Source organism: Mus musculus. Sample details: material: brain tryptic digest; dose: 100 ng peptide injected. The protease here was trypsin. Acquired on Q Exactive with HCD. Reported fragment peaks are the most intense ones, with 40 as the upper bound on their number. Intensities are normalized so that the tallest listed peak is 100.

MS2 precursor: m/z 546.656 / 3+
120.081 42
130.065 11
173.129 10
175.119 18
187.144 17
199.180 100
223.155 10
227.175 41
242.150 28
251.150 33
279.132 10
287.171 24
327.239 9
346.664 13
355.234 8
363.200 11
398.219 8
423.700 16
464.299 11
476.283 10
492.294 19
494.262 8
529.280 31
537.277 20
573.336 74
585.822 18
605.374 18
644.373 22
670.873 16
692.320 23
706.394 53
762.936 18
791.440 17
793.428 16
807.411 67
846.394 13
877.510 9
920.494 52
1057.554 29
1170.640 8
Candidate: ILAGILHLGNVGFASR
Match confidence: secure, 99%
PTMs: none; Molecular formula: C75H124N22O19; Cleavages seen: 10 of 15; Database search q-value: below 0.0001; Protein match: Unconventional myosin-Va (Myo5a, Q99104); Stretches of unproven order: G9-V11, G12-S15
Annotation:
120.081 42 immonium F
130.065 11 n/a
173.129 10 n/a
175.119 18 y1
187.144 17 n/a
199.180 100 a2
223.155 10 internal-LH-CO
227.175 41 b2
242.150 28 internal-LAG
251.150 33 internal-LH
279.132 10 n/a
287.171 24 n/a
327.239 9 a4
346.664 13 n/a
355.234 8 b4
363.200 11 n/a
398.219 8 n/a
423.700 16 n/a
464.299 11 n/a
476.283 10 n/a
492.294 19 n/a
494.262 8 n/a
529.280 31 y10++
537.277 20 y5
573.336 74 n/a
585.822 18 y11++
605.374 18 n/a
644.373 22 n/a
670.873 16 y13++
692.320 23 n/a
706.394 53 y14++
762.936 18 y15++
791.440 17 n/a
793.428 16 n/a
807.411 67 y8
846.394 13 n/a
877.510 9 n/a
920.494 52 y9
1057.554 29 y10
1170.640 8 y11